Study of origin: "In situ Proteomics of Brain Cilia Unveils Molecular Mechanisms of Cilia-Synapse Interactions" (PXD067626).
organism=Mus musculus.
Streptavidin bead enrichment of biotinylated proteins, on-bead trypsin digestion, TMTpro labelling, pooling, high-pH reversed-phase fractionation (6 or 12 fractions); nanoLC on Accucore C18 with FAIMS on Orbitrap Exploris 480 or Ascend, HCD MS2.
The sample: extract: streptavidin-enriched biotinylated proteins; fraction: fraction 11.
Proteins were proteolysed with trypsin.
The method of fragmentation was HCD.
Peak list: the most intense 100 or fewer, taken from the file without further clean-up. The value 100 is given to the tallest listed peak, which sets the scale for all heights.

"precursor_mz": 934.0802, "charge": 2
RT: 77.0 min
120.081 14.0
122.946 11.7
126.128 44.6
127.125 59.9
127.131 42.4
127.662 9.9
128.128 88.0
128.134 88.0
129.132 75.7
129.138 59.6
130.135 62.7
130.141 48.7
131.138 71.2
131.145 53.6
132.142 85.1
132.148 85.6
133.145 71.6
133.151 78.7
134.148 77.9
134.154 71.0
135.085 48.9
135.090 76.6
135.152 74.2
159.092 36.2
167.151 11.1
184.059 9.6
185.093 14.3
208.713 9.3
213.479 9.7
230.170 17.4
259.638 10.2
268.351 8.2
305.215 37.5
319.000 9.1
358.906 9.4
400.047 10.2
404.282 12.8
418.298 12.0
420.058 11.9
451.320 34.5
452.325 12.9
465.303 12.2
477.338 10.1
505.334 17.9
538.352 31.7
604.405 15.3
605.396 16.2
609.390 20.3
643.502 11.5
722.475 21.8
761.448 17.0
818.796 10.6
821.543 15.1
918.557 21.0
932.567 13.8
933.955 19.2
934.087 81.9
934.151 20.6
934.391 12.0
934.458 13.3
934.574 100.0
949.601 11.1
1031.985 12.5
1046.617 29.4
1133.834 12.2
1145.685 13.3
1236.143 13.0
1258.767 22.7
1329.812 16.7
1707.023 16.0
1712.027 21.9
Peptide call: [+304.2071]-SIVNSIQVLASK[+304.2071]
Match probability: 99%
Elemental formula: C71[13C]14H149N17[15N]4O24
Backbone bonds with an ion: 8 of 11
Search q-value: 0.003
From protein: Ribosome-binding protein 1 (Rrbp1, Q99PL5)
Residues: 155-166
Species: Mus musculus
Specificity: one end was not made by the enzyme
Order taken from the database: S1-I2, N4-I6
Ions assigned: reporter ion at 126.128 | reporter ion at 127.125 | reporter ion at 127.131 | reporter ion at 128.128 | reporter ion at 128.134 | reporter ion at 129.132 | reporter ion at 129.138 | reporter ion at 130.135 | reporter ion at 130.141 | reporter ion at 131.138 | reporter ion at 131.145 | reporter ion at 132.142 | reporter ion at 132.148 | reporter ion at 133.145 | reporter ion at 133.151 | reporter ion at 134.148 | reporter ion at 134.154 | reporter ion at 135.152 | intact tag at 305.215 | y1 at 451.320 | y1 M+1 at 452.325 | a2 at 477.338 | b2 at 505.334 | y2 at 538.352 | b3 at 604.405 | y3 at 609.390 | y4 at 722.475 | y5 at 821.543 | b6 at 918.557 | y6 at 949.601 | b7 at 1046.617 | b8 at 1145.685 | b9 at 1258.767 | b10 at 1329.812